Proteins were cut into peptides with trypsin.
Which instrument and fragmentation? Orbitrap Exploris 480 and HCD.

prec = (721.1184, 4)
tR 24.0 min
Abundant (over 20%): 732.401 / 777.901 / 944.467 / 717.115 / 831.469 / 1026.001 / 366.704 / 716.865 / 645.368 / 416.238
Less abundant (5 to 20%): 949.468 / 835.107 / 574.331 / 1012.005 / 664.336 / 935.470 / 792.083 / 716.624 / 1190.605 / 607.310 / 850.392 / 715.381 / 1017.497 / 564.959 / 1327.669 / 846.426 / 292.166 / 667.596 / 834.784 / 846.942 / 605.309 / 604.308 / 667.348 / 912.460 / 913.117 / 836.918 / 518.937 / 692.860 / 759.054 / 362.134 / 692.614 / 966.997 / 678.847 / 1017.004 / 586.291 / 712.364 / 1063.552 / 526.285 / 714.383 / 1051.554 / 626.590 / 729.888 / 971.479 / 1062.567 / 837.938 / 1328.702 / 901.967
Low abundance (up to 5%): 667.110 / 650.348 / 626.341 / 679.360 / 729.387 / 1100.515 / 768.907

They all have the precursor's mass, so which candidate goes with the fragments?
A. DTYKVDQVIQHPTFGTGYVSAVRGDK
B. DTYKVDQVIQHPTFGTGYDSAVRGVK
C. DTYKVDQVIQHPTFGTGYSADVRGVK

A: DTYKVDQVIQHPTFGTGYVSAVRGDK.

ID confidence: 99%
Fragment ions:
292.166	internal-YK
362.134	b3-H2O
366.704	y7^2
416.238	y8^2
518.937	y15^3
526.285	y10^2
574.331	y5
605.309	y12^2
607.310	b5
645.368	y6
664.336	b11^2
678.847	y13^2
714.383	y7-H2O
715.381	y7-NH3
716.624	parent-H2O^4
716.865	parent-NH3^4
717.115	parent-NH3^4 isotope
729.387	y14^2
729.888	y14^2 isotope
732.401	y7
759.054	y21^3
768.907	y15-H2O^2
777.901	y15^2
792.083	y22^3
831.469	y8
834.784	y23^3
836.918	b14^2
846.426	y16^2
850.392	b7
912.460	b25^3
935.470	b17-H2O^2
944.467	b17^2
949.468	b8
966.997	y18^2
1017.004	b18-H2O^2
1017.497	b18-NH3^2
1026.001	b18^2
1051.554	y10
1062.567	b9
1190.605	b10
1327.669	b11